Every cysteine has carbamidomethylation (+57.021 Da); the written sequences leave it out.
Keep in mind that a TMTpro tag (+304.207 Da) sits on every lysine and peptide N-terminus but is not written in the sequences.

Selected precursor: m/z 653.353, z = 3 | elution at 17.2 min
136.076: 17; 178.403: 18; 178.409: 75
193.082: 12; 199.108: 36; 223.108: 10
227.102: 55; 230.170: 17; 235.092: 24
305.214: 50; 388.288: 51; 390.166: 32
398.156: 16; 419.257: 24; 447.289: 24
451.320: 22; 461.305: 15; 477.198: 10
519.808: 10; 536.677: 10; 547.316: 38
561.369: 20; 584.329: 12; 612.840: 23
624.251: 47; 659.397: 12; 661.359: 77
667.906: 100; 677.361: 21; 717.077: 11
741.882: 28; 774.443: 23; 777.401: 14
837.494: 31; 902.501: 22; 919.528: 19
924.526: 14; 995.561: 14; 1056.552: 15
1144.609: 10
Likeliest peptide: NQNIQKPEYSE
Confidence: confident
Modified residues: only the fixed ones
Molecular formula: C73[13C]14H138N18[15N]4O28
Calculated mass: 1957.0402 Da
Intensity explained: 47%
Backbone bonds with an ion: 8 of 10
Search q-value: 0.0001
Source protein: Mitochondrial genome maintenance exonuclease 1 (MGME1, Q9BQP7)
Protein positions: 334-344
Residues the ladder does not order: P7-E8, S10-E11
Peak identities:
ion	m/z
Y immonium	136.08
y2+	235.09
intact tag	305.21
PEY internal	390.17
y3+	398.16
b1+	419.26
PEYS internal	477.20
b2+	547.32
y5+	624.25
b6-NH3++	659.40
b3+	661.36
b6++	667.91
b4+	774.44
b5+	902.50
y6+	1056.55

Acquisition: The specimen is from Homo sapiens. The protease used was trypsin. Peptides were fragmented with HCD and the spectra were recorded on Orbitrap Fusion Lumos.